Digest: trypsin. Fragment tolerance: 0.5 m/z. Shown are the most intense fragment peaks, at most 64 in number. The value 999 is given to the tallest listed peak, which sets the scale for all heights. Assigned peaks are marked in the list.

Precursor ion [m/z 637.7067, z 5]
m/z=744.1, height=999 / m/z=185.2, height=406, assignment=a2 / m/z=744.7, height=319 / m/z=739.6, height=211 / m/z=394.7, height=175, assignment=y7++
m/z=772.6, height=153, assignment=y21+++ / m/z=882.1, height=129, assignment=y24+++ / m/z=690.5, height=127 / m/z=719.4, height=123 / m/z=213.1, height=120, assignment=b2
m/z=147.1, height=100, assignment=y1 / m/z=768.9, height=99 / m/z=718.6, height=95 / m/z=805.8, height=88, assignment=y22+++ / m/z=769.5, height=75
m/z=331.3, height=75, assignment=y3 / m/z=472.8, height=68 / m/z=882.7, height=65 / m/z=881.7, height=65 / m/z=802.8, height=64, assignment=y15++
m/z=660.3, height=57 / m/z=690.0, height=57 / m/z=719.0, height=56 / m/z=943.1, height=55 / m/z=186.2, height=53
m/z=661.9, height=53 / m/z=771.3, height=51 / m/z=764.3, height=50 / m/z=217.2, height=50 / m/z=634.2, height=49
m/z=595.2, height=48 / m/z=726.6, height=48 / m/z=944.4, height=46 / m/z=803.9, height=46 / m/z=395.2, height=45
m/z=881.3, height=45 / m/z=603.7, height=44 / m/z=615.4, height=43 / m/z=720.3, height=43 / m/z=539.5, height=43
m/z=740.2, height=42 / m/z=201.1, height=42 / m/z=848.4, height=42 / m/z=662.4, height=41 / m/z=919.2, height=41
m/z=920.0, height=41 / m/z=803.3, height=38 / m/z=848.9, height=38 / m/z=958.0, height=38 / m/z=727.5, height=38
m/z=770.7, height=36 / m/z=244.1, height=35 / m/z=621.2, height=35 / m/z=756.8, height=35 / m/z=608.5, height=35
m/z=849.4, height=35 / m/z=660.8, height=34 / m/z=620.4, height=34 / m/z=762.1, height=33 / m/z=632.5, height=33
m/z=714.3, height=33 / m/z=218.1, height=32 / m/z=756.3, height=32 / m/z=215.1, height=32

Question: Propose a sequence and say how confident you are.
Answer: LVTDLTKVHTECCHGDLLECADDRADLAK
Confidence: firm, 99%

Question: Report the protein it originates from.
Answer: Albumin (ALB, P02768), residues 258 to 286.